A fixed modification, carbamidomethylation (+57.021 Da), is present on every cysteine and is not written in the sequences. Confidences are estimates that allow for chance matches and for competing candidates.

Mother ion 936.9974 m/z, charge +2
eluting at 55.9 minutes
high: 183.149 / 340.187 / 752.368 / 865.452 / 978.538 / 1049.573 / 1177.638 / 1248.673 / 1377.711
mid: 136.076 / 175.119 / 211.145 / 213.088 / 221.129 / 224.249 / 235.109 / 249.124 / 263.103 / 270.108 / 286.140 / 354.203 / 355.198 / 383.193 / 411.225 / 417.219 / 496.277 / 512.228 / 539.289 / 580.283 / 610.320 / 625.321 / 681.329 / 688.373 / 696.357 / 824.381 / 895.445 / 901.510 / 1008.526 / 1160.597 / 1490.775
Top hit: LGDPIEAQALLATYGQGR (low, 50%); or LGDPIEAQALIATYGQGR (low, 50%)
The sequence fits with Ile and with Leu.
Neutral mass: 1871.980 Da
Marked peaks (first sequence):
y1	175.12
y4	417.22
y5	580.28
y6	681.33
y7	752.37
y8	865.45
y9	978.54
y10	1049.57
y11	1177.64
y12	1248.67
y13	1377.71
y14	1490.78
b3	286.14
b4	383.19
b5	496.28
b6	625.32
b7	696.36
b9	895.45
b10	1008.53
y11-17	1160.60
a4	355.20
internal PI-28	183.15
internal PI	211.15
internal DP	213.09
internal GDP	270.11
internal PIE	340.19
internal PIEA	411.23
internal PIEAQA	610.32
immonium Y	136.08

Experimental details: Sample from Streptomyces peucetius subsp. caesius. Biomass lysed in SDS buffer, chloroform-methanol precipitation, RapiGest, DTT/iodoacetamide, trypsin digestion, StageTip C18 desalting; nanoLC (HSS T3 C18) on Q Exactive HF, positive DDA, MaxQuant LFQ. The peptides result from digestion with trypsin. Spectra from Q Exactive HF, fragmentation method HCD.